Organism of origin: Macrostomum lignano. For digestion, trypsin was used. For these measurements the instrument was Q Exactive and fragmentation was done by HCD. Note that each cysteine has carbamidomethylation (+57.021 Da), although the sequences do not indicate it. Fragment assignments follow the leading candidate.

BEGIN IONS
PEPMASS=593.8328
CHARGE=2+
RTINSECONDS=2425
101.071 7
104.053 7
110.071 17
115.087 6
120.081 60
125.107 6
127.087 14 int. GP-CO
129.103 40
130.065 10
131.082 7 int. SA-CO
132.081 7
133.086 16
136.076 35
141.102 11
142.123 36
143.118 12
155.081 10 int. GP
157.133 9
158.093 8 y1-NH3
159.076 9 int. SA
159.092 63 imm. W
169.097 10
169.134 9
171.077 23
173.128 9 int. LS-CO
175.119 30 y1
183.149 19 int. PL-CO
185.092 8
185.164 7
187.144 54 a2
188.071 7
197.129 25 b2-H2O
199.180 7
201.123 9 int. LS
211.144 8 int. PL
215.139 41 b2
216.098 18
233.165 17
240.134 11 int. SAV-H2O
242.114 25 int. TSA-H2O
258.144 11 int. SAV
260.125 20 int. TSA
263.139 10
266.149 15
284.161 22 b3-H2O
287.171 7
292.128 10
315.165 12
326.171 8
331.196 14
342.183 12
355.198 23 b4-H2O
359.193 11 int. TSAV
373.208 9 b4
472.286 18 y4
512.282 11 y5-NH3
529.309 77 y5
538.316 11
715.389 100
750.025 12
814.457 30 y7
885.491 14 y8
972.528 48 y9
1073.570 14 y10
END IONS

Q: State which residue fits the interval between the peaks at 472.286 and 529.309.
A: The distance between the peaks is 57.023, which fits the residue mass of glycine (G), 57.021.

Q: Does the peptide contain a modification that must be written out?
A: No, there is none to report.

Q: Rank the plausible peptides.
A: ITSAVWGPLSR
Estimated confidence: 99%

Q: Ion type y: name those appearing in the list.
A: y1, y4, y5, y7, y8, y9 and y10.

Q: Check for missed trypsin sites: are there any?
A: There are none.

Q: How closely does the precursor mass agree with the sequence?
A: Since the calculated m/z is 593.8326, the error works out to +0.4 ppm.

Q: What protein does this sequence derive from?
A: Eukaryotic translation initiation factor 3 subunit I (A0A1I8I7U4), residues 158 to 168; it is shared, with other genes numbering 5.